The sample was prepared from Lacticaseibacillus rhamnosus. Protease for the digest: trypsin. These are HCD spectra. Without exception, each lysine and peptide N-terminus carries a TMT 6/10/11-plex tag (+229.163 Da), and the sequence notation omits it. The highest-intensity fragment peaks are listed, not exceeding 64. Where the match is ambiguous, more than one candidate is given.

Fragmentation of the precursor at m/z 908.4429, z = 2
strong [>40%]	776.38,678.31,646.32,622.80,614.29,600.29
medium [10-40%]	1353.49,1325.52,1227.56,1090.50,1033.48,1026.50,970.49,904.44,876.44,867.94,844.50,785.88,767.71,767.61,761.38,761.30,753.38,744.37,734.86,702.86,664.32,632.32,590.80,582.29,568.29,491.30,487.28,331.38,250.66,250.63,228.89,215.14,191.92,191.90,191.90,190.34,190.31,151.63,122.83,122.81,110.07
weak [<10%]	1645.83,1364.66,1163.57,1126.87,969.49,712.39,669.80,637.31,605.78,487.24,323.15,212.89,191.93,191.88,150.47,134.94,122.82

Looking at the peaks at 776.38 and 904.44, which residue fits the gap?
The peaks are 128.06 apart, matching glutamine (Q) with residue mass 128.06.

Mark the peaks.
b5 776.38
b6 +Q 904.44
b7 +E 1033.48
b8 +G 1090.50
b9 +H 1227.56
b9 2+ 614.29
b10 2+ +Q 678.31
b11 2+ +I 734.86
b7-CH4SO 969.49
b8-CH4SO 1026.50
b9-CH4SO 1163.57
b9-NH3 2+ 605.78
b10-NH3 2+ 669.80
a6 876.44
internal GHQ 323.15
imm H 110.07

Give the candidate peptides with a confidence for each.
M(ox)AAEQQEGHQITID
Match confidence: almost certain, 98%

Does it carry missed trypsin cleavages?
Missed cleavages: none.

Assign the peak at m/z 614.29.
The identity of the m/z 614.29 peak is b9 2+: the first 9 residues (MAAEQQEGH), charge 2+.